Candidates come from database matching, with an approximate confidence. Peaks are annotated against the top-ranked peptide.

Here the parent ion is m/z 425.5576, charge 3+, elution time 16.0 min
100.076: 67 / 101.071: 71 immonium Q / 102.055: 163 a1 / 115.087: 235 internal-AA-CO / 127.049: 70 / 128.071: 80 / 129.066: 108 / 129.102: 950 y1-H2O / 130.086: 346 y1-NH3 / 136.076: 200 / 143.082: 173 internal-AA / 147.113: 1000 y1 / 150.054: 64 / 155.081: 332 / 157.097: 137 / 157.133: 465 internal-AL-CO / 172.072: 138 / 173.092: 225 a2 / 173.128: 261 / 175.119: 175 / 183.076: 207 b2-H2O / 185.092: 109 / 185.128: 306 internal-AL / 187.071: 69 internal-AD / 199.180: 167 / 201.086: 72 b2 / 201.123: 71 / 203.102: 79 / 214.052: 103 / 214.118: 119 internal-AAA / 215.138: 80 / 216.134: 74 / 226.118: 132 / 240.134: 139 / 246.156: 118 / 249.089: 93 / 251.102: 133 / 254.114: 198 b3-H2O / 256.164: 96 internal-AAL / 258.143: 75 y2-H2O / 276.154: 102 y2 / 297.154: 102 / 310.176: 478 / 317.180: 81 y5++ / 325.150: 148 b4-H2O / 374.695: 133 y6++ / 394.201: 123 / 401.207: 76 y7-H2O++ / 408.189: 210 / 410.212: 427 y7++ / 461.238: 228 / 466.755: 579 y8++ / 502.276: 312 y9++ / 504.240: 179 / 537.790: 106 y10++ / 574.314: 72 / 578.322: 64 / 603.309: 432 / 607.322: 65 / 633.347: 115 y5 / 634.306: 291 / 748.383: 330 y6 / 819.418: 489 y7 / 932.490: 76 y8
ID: EAAALADTQKEK
Estimated probability: 99%
Monoisotopic mass: 1273.6514 Da
Precursor mass error: -0.3 ppm
Bond coverage: 8 of 11

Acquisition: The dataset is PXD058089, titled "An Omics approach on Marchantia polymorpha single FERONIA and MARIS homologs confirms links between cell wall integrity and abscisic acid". The sample comes from Marchantia polymorpha. Experimental condition: run type: fraction series; material: thallus with rhizoids; pooled conditions: Tak-1, Tak-2, Mpfer-1, Mpmri-1; extract: strong cation exchange fractionation; fraction: SCX fraction 5. Cleavage enzyme: trypsin. These are HCD spectra acquired on Q Exactive Plus.